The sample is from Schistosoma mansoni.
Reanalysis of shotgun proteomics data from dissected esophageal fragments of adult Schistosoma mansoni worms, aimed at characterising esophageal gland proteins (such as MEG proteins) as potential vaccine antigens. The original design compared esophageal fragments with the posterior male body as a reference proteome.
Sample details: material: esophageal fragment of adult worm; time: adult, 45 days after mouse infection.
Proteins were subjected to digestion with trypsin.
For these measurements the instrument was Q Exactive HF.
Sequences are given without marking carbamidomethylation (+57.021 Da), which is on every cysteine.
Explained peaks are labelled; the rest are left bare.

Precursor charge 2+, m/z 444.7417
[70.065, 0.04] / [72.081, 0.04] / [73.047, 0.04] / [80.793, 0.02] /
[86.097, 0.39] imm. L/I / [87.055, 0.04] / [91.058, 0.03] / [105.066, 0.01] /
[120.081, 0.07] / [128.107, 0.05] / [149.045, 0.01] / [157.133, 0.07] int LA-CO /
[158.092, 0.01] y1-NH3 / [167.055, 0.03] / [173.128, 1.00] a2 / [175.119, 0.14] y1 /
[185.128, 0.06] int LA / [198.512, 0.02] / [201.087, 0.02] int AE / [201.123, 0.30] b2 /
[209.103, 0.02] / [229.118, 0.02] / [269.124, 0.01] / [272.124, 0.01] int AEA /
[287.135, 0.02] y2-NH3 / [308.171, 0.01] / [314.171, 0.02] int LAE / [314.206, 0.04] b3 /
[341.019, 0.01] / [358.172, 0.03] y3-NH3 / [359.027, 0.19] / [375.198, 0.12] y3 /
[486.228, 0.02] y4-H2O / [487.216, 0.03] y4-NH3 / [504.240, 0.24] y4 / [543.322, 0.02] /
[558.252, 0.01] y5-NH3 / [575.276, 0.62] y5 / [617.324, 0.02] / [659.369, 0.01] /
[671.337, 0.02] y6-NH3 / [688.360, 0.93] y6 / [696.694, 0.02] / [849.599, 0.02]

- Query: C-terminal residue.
  It is arginine (R).

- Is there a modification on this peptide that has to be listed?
  No, nothing to report.

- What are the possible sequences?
  SILAEAER - near certain

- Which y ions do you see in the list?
  y1, y3, y4, y5 and y6.

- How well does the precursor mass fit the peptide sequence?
  Calc. m/z 444.7429, error -2.7 ppm.

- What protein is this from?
  T-complex protein 1 subunit beta (G4VQK1), residues 333 to 340.